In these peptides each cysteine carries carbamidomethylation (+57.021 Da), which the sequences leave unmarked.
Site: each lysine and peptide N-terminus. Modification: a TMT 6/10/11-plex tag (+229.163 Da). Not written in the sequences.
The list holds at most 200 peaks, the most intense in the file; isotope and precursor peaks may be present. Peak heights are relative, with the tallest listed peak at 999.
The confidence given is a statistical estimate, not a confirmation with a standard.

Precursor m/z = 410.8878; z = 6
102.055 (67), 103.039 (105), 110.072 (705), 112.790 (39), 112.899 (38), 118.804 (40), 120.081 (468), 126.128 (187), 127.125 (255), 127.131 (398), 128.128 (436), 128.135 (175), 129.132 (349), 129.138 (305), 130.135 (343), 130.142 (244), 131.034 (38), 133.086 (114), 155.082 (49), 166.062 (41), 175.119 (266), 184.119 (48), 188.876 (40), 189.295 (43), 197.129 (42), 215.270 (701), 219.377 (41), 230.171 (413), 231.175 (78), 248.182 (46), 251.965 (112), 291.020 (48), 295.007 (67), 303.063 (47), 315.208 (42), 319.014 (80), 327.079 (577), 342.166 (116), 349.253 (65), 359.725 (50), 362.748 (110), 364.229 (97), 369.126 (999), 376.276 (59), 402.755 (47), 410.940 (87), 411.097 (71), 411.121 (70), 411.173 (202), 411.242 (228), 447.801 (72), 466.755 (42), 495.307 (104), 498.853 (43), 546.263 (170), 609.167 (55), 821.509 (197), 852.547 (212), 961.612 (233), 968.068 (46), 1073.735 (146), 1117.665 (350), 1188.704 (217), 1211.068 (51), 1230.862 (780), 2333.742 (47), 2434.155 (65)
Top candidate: HQKHQAFEAELHANADR, confident
Mods: only the fixed ones | Molecular formula: C101[13C]8H168N32[15N]2O31 | Theoretical neutral mass: 2459.2824 Da | Error: +0.3 ppm | Protein match: Spectrin alpha chain, non-erythrocytic 1 (SPTAN1, Q13813) | Protein positions: 1589-1605 | Neutral mass: 2459.283 Da
Peak identities: 175.119 [y1], 546.263 [y5], 342.166 [y6 2+], 184.119 [b1 2+], 852.547 [b3], 495.307 [b4 2+], 1117.665 [b5], 1188.704 [b6], 102.055 [immonium E], 110.072 [immonium H], 120.081 [immonium F], 230.171 [whole tag], 126.128 [tag reporter], 127.125 [tag reporter], 127.131 [tag reporter], 128.128 [tag reporter], 128.135 [tag reporter], 129.132 [tag reporter], 129.138 [tag reporter], 130.135 [tag reporter], 130.142 [tag reporter], 231.175 [whole tag 13C]

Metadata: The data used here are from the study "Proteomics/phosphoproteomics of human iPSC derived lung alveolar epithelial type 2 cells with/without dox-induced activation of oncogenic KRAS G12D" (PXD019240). Source organism: Homo sapiens. Conditions of this sample: strain: iPSC line with NKX2-1 GFP and SFTPC tdTomato reporters; material: iPSC-derived alveolar epithelial type 2 cells; genotype: doxycycline-inducible KRAS G12D in AAVS1; extract: whole proteome; tmt mix: doxycycline vs vehicle. Protein cleavage by trypsin. MS instrument: Q Exactive HF-X. The peak lists were processed by MaxQuant, which moves fragments of known charge to their 1+ m/z.